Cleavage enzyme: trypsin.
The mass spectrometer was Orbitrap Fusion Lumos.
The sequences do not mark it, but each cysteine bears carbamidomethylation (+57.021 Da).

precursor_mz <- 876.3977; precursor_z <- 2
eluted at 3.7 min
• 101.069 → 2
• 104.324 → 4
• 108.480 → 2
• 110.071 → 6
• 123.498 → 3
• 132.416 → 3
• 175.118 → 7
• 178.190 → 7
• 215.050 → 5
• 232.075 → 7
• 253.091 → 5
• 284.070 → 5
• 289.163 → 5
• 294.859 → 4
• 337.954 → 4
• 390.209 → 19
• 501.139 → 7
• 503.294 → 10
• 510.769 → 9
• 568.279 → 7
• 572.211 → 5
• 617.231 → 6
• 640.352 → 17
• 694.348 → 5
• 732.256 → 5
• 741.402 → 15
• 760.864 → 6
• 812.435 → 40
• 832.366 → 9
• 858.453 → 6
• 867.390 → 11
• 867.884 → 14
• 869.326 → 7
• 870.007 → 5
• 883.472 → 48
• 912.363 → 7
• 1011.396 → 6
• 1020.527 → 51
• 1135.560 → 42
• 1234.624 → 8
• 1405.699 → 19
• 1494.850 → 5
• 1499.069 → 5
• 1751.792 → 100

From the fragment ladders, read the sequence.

Precursor: m/z 876.3977; charge: 2+; neutral mass: 1750.781 Da.

The y-ion series, read from the C-terminus, with a start of 19.018 (water plus a proton):
y1 175.118: +156.100 = R
y2 289.163: +114.045 = N
y3 390.209: +101.046 = T
y4 503.294: +113.085 = L/I
y5 640.352: +137.058 = H
y6 741.402: +101.050 = T
y7 812.435: +71.033 = A
y8 883.472: +71.037 = A
y9 1020.527: +137.055 = H
y10 1135.560: +115.033 = D
y11 1234.624: +99.064 = V
y13 1405.699: +171.075 = a gap (could be G + N, in either order)
From the last y ion up to MH+: 346.09 = a stretch that the mass alone does not identify

b series read N-terminus first; origin at a proton (1.007):
b2 232.075: +231.068 = a gap (could be A + C(+57.02), in either order)
b(n) 617.231: +385.156 = a stretch that the mass alone does not identify
b(n) 732.256: +115.025 = D
b(n) 869.326: +137.070 = H
b(n) 1011.396: +142.070 = maybe A + A

Across the two ladders, b 232.075 to the complement of y 1405.699: 115.02 = D

What the steps support is <231.068>D<171.075>VDHAATHLTNR; they leave the rest open. Mass does not tell L from I, so L stands for either.

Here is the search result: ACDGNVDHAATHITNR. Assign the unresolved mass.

231.068 = AC(+57.02) (calculated 231.068)
171.075 = GN (calculated 171.064)
Peptide mass: 1750.781 Da (calculated).

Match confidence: very high
Explained peaks: 175.12: y1, 289.16: y2, 390.21: y3, 503.29: y4, 640.35: y5, 741.40: y6, 812.44: y7, 883.47: y8, 1020.53: y9, 510.77: y9 2+, 1135.56: y10, 568.28: y10 2+, 1234.62: y11, 1405.70: y13, 760.86: y14 2+, 232.08: b2, 617.23: b6, 732.26: b7, 869.33: b8, 1011.40: b10, 694.35: y13-H2O 2+, 832.37: y15-NH3 2+, 501.14: b5-NH3, 867.39: precursor-H2O 2+, 867.88: precursor-NH3 2+, 1751.79: precursor, 253.09: int DH, 110.07: H immonium